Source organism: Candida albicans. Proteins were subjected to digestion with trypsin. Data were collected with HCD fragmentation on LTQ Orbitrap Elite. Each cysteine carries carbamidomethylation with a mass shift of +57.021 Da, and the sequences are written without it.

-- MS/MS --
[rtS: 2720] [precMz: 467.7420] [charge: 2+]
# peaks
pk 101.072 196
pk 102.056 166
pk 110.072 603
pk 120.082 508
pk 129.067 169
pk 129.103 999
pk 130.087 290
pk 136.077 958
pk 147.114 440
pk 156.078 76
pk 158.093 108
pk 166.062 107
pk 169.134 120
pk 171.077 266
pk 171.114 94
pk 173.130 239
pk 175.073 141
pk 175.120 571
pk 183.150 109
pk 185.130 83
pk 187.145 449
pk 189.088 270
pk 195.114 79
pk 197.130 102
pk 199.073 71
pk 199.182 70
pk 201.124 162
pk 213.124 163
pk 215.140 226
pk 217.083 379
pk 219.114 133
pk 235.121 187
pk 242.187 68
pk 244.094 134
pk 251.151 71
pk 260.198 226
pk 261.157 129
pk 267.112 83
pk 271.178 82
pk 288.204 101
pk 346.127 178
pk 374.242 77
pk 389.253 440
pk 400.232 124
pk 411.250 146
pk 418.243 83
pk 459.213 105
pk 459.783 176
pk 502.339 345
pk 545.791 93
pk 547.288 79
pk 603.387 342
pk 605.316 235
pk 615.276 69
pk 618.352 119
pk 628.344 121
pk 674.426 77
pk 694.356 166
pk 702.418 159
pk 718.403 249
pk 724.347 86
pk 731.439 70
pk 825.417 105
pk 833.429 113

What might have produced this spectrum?
* TDLSEEIK, very strong, 99%

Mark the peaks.
immonium E 102.06, y1-H2O 129.10, y1-NH3 130.09, y1 147.11, a2 189.09, b2-H2O 199.07, b2 217.08, y2 260.20, y5 605.32, y6 718.40, y7 833.43
Probable second peptide in the scan: IKNEQDATLTLR (3+, m/z 467.93): y1 175.12, b2 242.19, y2 288.20, y3 389.25, y4 502.34, y5 603.39, y6 674.43